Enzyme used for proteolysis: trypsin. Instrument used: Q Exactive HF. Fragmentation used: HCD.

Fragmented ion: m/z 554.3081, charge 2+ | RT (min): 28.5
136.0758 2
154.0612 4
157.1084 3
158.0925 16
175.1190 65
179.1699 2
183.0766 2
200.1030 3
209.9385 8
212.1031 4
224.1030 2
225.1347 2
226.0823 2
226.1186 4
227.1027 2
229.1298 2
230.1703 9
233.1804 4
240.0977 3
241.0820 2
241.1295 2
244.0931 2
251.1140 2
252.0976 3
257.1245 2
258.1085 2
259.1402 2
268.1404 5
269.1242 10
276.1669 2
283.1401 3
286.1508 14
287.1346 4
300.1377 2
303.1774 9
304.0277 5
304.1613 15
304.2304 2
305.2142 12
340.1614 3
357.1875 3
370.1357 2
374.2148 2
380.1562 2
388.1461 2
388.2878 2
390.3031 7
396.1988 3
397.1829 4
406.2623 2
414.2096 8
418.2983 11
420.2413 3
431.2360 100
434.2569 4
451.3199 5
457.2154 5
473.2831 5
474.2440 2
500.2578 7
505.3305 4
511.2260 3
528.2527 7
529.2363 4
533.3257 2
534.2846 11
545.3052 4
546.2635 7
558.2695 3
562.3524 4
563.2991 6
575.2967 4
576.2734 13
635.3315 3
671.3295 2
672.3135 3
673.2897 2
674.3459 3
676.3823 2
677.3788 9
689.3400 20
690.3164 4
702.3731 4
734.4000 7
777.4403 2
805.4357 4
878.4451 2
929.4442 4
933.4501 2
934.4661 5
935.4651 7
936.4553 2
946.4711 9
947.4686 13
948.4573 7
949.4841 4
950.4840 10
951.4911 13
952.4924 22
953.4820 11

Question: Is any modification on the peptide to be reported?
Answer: Modified: yes (a TMTpro tag on the N-terminus).

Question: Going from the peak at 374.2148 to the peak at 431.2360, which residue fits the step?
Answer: Spacing 57.0212 -> glycine (G), residue mass 57.0215.

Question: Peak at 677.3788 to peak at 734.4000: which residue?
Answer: The observed gap, 57.0212, agrees with the residue mass of glycine (G), 57.0215.

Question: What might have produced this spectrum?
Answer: [TMTpro]-ISGDGAQR, probability 0.99

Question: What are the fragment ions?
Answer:
157.1084	y1-H2O
158.0925	y1-NH3
175.1190	y1
200.1030	internal AQ
244.0931	internal DGA
257.1245	internal GAQ
286.1508	y2-NH3
303.1774	y2
305.2142	whole tag
357.1875	y3-NH3
374.2148	y3
390.3031	a1
414.2096	y4-NH3
418.2983	b1
431.2360	y4
505.3305	b2
528.2527	y5-H2O
529.2363	y5-NH3
545.3052	precursor-H2O++
546.2635	y5
562.3524	b3
673.2897	y7-NH3
677.3788	b4
690.3164	y7
734.4000	b5
777.4403	a6
805.4357	b6

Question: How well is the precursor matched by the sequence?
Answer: The error is +1.1 ppm, given a calculated m/z of 554.3075.

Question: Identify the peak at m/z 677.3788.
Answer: The signal at m/z 677.3788 is annotated b4: the first 4 residues (ISGD), charge 1+.